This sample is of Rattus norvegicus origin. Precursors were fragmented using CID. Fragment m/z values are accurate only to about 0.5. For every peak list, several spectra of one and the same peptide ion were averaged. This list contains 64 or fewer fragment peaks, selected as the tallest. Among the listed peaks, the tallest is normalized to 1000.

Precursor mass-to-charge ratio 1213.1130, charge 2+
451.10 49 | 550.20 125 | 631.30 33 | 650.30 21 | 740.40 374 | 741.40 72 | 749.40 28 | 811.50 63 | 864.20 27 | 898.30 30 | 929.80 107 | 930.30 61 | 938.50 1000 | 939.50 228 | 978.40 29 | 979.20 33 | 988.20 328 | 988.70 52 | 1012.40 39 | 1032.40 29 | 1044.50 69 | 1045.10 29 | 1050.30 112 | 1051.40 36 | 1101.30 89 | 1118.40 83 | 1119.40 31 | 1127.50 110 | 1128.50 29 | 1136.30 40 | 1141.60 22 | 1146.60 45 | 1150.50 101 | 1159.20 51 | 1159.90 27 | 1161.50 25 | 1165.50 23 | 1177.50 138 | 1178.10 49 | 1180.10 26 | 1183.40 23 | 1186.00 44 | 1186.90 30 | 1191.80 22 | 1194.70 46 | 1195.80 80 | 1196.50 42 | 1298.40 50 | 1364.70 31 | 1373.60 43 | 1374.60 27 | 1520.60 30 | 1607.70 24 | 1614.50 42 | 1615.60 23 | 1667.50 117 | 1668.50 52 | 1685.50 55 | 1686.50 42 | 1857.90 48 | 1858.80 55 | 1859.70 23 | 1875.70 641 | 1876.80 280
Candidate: E[-18.0106]ILLVPGNSFFVDNSAPSSFFR [almost certain, 99%]
Modified residues: cyclisation to pyroglutamate on E1; Theoretical neutral mass: 2424.2114 Da; Matched intensity: 62%; Bonds covered: 12 of 21; Protein match: Kynurenine/alpha-aminoadipate aminotransferase, mitochondrial (Aadat, Q64602); Location: 378-399; Organism: Rattus norvegicus
Ions assigned: [(938.50, "y17++"), (1875.70, "y17"), (740.40, "y6"), (988.20, "y18++"), (1876.80, "y17 isotope"), (550.20, "b5"), (1127.50, "y10"), (929.80, "y17-H2O++ or y17-NH3++"), (1101.30, "y20++"), (741.40, "y6 isotope"), (1044.50, "y19++"), (811.50, "y7"), (1857.90, "y17-H2O"), (1373.60, "y12"), (1012.40, "y9"), (898.30, "y8"), (1520.60, "y13"), (1128.50, "y10 isotope"), (1374.60, "y12 isotope"), (1607.70, "y14")]